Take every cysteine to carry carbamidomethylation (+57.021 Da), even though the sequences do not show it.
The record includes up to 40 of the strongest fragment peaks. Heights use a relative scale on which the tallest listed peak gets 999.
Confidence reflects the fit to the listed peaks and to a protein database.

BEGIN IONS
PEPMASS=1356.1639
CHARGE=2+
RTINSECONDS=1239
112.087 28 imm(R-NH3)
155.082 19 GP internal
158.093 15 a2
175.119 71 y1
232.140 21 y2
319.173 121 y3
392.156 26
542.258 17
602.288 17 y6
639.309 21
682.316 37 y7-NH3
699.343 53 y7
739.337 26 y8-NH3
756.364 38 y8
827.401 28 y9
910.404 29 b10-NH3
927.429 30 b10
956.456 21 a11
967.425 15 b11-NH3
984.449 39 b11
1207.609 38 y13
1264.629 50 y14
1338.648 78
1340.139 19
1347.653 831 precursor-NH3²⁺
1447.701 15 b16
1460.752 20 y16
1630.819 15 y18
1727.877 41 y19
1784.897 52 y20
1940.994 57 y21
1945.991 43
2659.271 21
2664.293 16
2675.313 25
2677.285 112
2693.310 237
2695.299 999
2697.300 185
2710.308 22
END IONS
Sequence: QGPSGASGERGPP[+15.9949]GPVGPP[+15.9949]GLAGPPGESGR (prob. 35%)

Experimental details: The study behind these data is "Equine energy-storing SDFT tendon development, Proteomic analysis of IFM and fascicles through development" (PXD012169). The sample was obtained from Equus caballus. Recorded for this sample: material: superficial digital flexor tendon fascicles; time: 1-2 years. Digestion protease: trypsin. Measurements were performed with Q Exactive as the instrument.